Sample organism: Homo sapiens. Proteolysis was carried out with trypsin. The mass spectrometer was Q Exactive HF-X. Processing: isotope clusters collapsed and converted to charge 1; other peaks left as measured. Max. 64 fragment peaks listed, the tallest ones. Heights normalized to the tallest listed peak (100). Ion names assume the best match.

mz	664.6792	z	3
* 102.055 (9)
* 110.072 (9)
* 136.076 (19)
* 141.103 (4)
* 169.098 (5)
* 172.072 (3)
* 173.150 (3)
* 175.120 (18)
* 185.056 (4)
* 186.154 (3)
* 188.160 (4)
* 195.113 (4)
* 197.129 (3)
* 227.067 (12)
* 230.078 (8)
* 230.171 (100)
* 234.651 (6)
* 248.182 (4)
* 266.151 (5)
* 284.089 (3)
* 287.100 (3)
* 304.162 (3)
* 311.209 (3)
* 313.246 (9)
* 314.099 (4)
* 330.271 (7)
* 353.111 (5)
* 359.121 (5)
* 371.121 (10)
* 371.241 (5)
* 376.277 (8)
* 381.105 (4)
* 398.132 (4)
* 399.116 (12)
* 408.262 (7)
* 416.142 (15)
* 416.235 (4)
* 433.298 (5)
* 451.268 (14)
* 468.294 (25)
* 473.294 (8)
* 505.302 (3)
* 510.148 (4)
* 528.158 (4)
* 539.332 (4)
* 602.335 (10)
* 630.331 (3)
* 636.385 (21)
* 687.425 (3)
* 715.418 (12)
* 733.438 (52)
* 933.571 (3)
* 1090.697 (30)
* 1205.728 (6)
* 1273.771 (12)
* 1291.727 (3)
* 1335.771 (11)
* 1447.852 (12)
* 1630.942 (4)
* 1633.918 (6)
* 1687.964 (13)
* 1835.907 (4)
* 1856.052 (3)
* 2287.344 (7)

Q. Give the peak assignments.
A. 102.055 a1 | 141.103 int(PA-CO) | 169.098 int(PA) | 172.072 int(NG) | 175.120 y1 | 195.113 int(PP) | 197.129 int(PV) | 227.067 b2-H2O | 230.078 int(DN) | 230.171 intact tag | 234.651 y4++ | 266.151 int(PPA) | 287.100 int(DNG) | 359.121 b3 | 371.241 y3 | 398.132 b4-H2O | 399.116 b4-NH3 | 416.142 b4 | 451.268 y4-NH3 | 468.294 y4 | 473.294 int(DK[TMT6plex]) | 528.158 b5-NH3 | 539.332 y5 | 602.335 int(EDK[TMT6plex]) | 636.385 y6 | 715.418 y11-H2O++ | 733.438 y7 | 1090.697 y8 | 1205.728 y9 | 1447.852 y11 | 1633.918 y13

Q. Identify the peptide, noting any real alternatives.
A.
  [Acetyl]-SDNGELEDK[TMT6plex]PPAPPVR 99%

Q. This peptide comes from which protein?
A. Serine/threonine-protein kinase PAK 2 (PAK2, Q13177), residues 2 to 17.

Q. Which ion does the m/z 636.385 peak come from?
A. m/z 636.385, ion y6, the last 6 residues (PAPPVR), charge 1+.

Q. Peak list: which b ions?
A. b3 and b4.